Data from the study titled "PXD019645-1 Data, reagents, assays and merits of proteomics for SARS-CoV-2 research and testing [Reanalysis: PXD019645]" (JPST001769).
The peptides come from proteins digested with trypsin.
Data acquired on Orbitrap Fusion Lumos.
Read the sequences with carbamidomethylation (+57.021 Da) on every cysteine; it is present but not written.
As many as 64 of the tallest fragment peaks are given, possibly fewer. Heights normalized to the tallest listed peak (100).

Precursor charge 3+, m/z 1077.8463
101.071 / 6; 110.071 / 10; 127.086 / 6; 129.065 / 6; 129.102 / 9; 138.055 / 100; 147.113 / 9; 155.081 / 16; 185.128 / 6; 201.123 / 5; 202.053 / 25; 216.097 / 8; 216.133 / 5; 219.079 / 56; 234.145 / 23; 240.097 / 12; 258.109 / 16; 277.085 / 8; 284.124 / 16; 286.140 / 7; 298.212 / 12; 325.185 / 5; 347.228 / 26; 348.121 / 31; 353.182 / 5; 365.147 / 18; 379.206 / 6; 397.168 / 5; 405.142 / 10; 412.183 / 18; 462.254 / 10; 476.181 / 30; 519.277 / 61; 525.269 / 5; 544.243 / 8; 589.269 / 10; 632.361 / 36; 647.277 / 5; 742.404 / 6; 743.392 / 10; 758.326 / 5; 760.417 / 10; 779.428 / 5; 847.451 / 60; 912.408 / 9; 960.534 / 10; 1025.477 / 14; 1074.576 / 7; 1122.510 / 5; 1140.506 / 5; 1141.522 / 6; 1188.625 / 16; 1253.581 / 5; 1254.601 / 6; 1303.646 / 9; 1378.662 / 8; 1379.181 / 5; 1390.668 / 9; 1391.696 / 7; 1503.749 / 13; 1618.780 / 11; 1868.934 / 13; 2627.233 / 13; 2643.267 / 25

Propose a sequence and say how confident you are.
AM(ox)EQINSCTALQHLDLSDNNISQIGDLSK
Confidence: 99%

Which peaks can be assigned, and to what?
Imm-Q = 101.071, Imm-H = 110.071, y(1)-H2O = 129.102, y(1) = 147.113, b(2)-CH4SO = 155.081, int. AL = 185.128, int. LS = 201.123, int. SQ = 216.097, y(2)-H2O = 216.133, b(2) = 219.079, y(2) = 234.145, int. EQ-H2O = 240.097, int. EQ = 258.109, int. M(ox)E = 277.085, b(3)-CH4SO = 284.124, int. IGD = 286.140, y(3) = 347.228, b(3) = 348.121, int. LQH = 379.206, int. M(ox)EQ = 405.142, b(4)-CH4SO = 412.183, y(4) = 462.254, b(4) = 476.181, y(5) = 519.277, b(5)-CH4SO = 525.269, b(5) = 589.269, y(6) = 632.361, y(7)-H2O = 742.404, y(7)-NH3 = 743.392, y(7) = 760.417, y(8) = 847.451, y(9) = 960.534, y(10) = 1074.576, y(11) = 1188.625, y(12) = 1303.646, y(25)++ = 1378.662, y(13) = 1390.668, y(14) = 1503.749, y(15) = 1618.780, y(17) = 1868.934, y(24) = 2643.267

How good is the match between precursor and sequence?
Calculation gives m/z 1077.8467, hence an error of -0.4 ppm.

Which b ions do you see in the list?
b2, b3, b4 and b5.

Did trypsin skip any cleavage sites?
The peptide contains none.

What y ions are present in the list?
y1, y2, y3, y4, y5, y6, y7, y8, y9, y10, y11, y12, y13, y14, y15, y17, y24 and y25.